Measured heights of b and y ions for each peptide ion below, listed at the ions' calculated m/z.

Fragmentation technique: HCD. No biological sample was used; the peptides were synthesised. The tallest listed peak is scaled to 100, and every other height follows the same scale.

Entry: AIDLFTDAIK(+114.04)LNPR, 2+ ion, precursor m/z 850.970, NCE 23
[175.1190, 8] "y1"
[185.1284, 10] "b2"
[272.1717, 51] "y2"
[300.1554, 41] "b3"
[386.2146, 61] "y3"
[413.2395, 36] "b4"
[499.2987, 50] "y4"
[560.3079, 28] "b5"
[644.8541, 19] "y10²⁺"
[661.3555, 20] "b6"
[701.3961, 21] "y11²⁺"
[741.4366, 90] "y5"
[758.9095, 50] "y12²⁺"
[776.3825, 17] "b7"
[847.4196, 56] "b8"
[854.5207, 40] "y6"
[925.5578, 33] "y7"
[960.5037, 50] "b9"
[1040.5847, 54] "y8"
[1141.6324, 100] "y9"
[1202.6416, 19] "b10"
[1288.7008, 56] "y10"
[1315.7256, 34] "b11"
[1429.7686, 32] "b12"

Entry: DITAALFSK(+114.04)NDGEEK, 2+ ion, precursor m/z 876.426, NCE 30
[147.1128, 6] "y1"
[229.1183, 27] "b2"
[276.1554, 9] "y2"
[330.1660, 27] "b3"
[401.2031, 25] "b4"
[405.1980, 1] "y3"
[462.2195, 19] "y4"
[472.2402, 65] "b5"
[510.7332, 3] "y8²⁺"
[577.2464, 11] "y5"
[584.2675, 8] "y9²⁺"
[585.3243, 19] "b6"
[640.8095, 11] "y10²⁺"
[676.3281, 13] "y11²⁺"
[691.2893, 24] "y6"
[711.8466, 10] "y12²⁺"
[732.3926, 7] "b7"
[762.3704, 22] "y13²⁺"
[933.4272, 21] "y7"
[1020.4592, 84] "y8"
[1167.5277, 100] "y9"
[1280.6117, 58] "y10"
[1290.6324, 3] "b11"
[1351.6488, 34] "y11"
[1422.6859, 14] "y12"
[1523.7336, 10] "y13"

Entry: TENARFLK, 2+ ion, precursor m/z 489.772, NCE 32
[147.1128, 30] "y1"
[231.0975, 34] "b2"
[260.1969, 4] "y2"
[286.6430, 5] "b5²⁺"
[345.1405, 4] "b3"
[360.1772, 4] "b6²⁺"
[374.7269, 16] "y6²⁺"
[407.2653, 3] "y3"
[439.2481, 16] "y7²⁺"
[563.3664, 7] "y4"
[572.2787, 16] "b5"
[634.4035, 21] "y5"
[719.3471, 22] "b6"
[748.4464, 100] "y6"
[832.4312, 28] "b7"
[877.4890, 22] "y7"

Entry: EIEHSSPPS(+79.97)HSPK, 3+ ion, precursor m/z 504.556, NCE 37
[147.1128, 24] "y1"
[243.1339, 11] "b2"
[244.1656, 100] "y2"
[415.1838, 19] "y7²⁺"
[509.2354, 18] "b4"
[596.2675, 13] "b5"
[635.2549, 31] "y5"
[683.2995, 35] "b6"
[732.3076, 65] "y6"
[829.3604, 18] "y7"
[1003.4244, 9] "y9"

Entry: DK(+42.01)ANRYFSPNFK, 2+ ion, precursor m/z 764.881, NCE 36
[147.1128, 46] "y1"
[286.1397, 32] "b2"
[294.1812, 59] "y2"
[357.1768, 14] "b3"
[395.6957, 3] "b6²⁺"
[408.2242, 11] "y3"
[469.2299, 2] "b7²⁺"
[471.2198, 2] "b4"
[505.2769, 40] "y4"
[512.7460, 8] "b8²⁺"
[592.3090, 15] "y5"
[627.3209, 25] "b5"
[707.3673, 5] "y11²⁺"
[790.3842, 24] "b6"
[902.4407, 2] "y7"
[937.4526, 33] "b7"
[1024.4846, 100] "b8"
[1058.5417, 2] "y8"
[1121.5375, 3] "b9"
[1172.5847, 7] "y9"
[1235.5803, 69] "b10"
[1243.6218, 14] "y10"
[1382.6488, 3] "b11"

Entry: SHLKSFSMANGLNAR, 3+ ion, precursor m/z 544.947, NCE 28
[175.1190, 14] "y1"
[225.0982, 42] "b2"
[246.1561, 5] "y2"
[277.1583, 5] "b5²⁺"
[322.6774, 7] "y6²⁺"
[338.1823, 16] "b3"
[360.1990, 30] "y3"
[394.2085, 5] "b7²⁺"
[459.7287, 11] "b8²⁺"
[473.2831, 18] "y4"
[495.2473, 19] "b9²⁺"
[530.3045, 74] "y5"
[552.2687, 5] "b10²⁺"
[580.7795, 9] "b11²⁺"
[584.2824, 4] "y11²⁺"
[637.3215, 6] "b12²⁺"
[644.3475, 100] "y6"
[648.3299, 7] "y12²⁺"
[715.3846, 63] "y7"
[787.4097, 11] "b7"
[846.4250, 10] "y8"
[918.4502, 9] "b8"
[933.4571, 5] "y9"
[989.4873, 7] "b9"
[1167.5575, 5] "y11"

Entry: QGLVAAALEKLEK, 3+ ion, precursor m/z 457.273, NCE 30
[147.1128, 16] "y1"
[186.0873, 4] "b2"
[276.1554, 4] "y2"
[299.1714, 5] "b3"
[380.2342, 19] "y6²⁺"
[389.2395, 9] "y3"
[398.2398, 1] "b4"
[415.7527, 32] "y7²⁺"
[451.2713, 100] "y8²⁺"
[486.7899, 70] "y9²⁺"
[517.3344, 13] "y4"
[536.3240, 25] "y10²⁺"
[540.3140, 2] "b6"
[592.8661, 3] "y11²⁺"
[612.3533, 3] "b12²⁺"
[621.3768, 3] "y12²⁺"
[646.3770, 33] "y5"
[759.4611, 30] "y6"
[830.4982, 27] "y7"
[901.5353, 16] "y8"
[972.5724, 9] "y9"

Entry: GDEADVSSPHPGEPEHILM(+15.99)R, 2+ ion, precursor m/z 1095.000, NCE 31
[175.1190, 22] "y1"
[302.0983, 8] "b3"
[322.1544, 8] "y2"
[435.2384, 20] "y3"
[488.1623, 6] "b5"
[587.2308, 9] "b6"
[597.8004, 19] "y10²⁺"
[685.3814, 9] "y5"
[714.8563, 29] "y12²⁺"
[758.3723, 9] "y13²⁺"
[801.8883, 23] "y14²⁺"
[851.4225, 47] "y15²⁺"
[911.4767, 44] "y7"
[944.4545, 11] "y17²⁺"
[995.4065, 95] "b10"
[1008.9758, 31] "y18²⁺"
[1194.5936, 100] "y10"
[1278.5233, 33] "b13"
[1428.7052, 17] "y12"

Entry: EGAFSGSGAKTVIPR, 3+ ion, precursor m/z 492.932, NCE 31
[175.1190, 4] "y1"
[187.0713, 5] "b2"
[258.1085, 3] "b3"
[272.1717, 10] "y2"
[357.2371, 3] "y6²⁺"
[385.2558, 7] "y3"
[421.2664, 5] "y8²⁺"
[464.7823, 8] "y9²⁺"
[484.3242, 6] "y4"
[493.2931, 51] "y10²⁺"
[536.8091, 100] "y11²⁺"
[585.3719, 17] "y5"
[610.3433, 24] "y12²⁺"
[645.8619, 5] "y13²⁺"
[674.3726, 4] "y14²⁺"
[713.4669, 5] "y6"
[784.5040, 2] "y7"
[841.5254, 2] "y8"
[985.5789, 1] "y10"

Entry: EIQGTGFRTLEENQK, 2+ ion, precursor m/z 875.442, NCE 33
[147.1128, 70] "y1"
[243.1339, 43] "b2"
[275.1714, 48] "y2"
[371.1925, 26] "b3"
[389.2143, 70] "y3"
[428.2140, 9] "b4"
[518.2569, 57] "y4"
[529.2617, 4] "b5"
[586.2831, 4] "b6"
[616.8171, 9] "b11²⁺"
[647.2995, 30] "y5"
[661.8386, 9] "y11²⁺"
[681.3384, 9] "b12²⁺"
[690.3493, 30] "y12²⁺"
[754.3786, 83] "y13²⁺"
[760.3835, 13] "y6"
[802.3892, 13] "b14²⁺"
[810.9207, 30] "y14²⁺"
[861.4312, 22] "y7"
[889.4526, 22] "b8"
[990.5003, 26] "b9"
[1017.5323, 13] "y8"
[1103.5844, 35] "b10"
[1164.6007, 9] "y9"
[1221.6222, 35] "y10"
[1232.6270, 65] "b11"
[1322.6699, 22] "y11"
[1361.6696, 83] "b12"
[1379.6914, 100] "y12"
[1475.7125, 61] "b13"
[1507.7500, 43] "y13"
[1603.7711, 22] "b14"

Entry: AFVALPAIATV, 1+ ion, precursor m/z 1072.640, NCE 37
[219.1128, 56] "b2"
[219.1339, 5] "y2"
[318.1812, 100] "b3"
[389.2183, 31] "b4"
[502.3024, 3] "b5"
[571.3450, 6] "y6"
[599.3552, 2] "b6"
[670.3923, 2] "b7"

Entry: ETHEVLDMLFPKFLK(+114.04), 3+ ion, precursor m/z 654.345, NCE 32
[261.1557, 50] "y1"
[368.1565, 10] "b3"
[373.7316, 12] "y5²⁺"
[374.2398, 20] "y2"
[447.2658, 6] "y6²⁺"
[478.2131, 8] "b8²⁺"
[497.1991, 17] "b4"
[521.3082, 16] "y3"
[569.3281, 7] "y8²⁺"
[596.2675, 22] "b5"
[649.4032, 10] "y4"
[709.3515, 14] "b6"
[746.4559, 100] "y5"
[824.3785, 72] "b7"
[893.5244, 38] "y6"
[955.4189, 86] "b8"
[1068.5031, 32] "b9"

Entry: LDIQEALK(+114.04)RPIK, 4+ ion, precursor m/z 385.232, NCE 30
[147.1128, 49] "y1"
[229.1183, 74] "b2"
[260.1969, 6] "y2"
[342.2024, 24] "b3"
[357.2496, 28] "y3"
[378.2480, 28] "y5²⁺"
[434.7900, 98] "y6²⁺"
[470.3085, 100] "y7²⁺"
[513.3508, 54] "y4"
[534.8298, 84] "y8²⁺"
[591.3355, 43] "b9²⁺"
[598.8591, 89] "y9²⁺"
[655.4012, 4] "y10²⁺"
[755.4886, 49] "y5"
[868.5727, 18] "y6"
[939.6098, 22] "y7"
[1068.6523, 6] "y8"

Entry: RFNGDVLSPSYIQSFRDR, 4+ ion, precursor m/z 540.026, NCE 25
[175.1190, 4] "y1"
[295.6377, 2] "b5²⁺"
[345.1719, 2] "b6²⁺"
[401.7140, 5] "b7²⁺"
[423.5509, 33] "y10³⁺"
[445.2299, 11] "b8²⁺"
[452.5616, 12] "y11³⁺"
[461.2487, 2] "y7²⁺"
[542.7803, 5] "y8²⁺"
[586.2964, 11] "y9²⁺"
[590.2681, 32] "b5"
[634.8228, 100] "y10²⁺"
[678.3387, 73] "y11²⁺"
[689.3365, 57] "b6"
[734.8808, 23] "y12²⁺"
[784.4150, 2] "y13²⁺"
[802.4206, 18] "b7"
[889.4526, 7] "b8"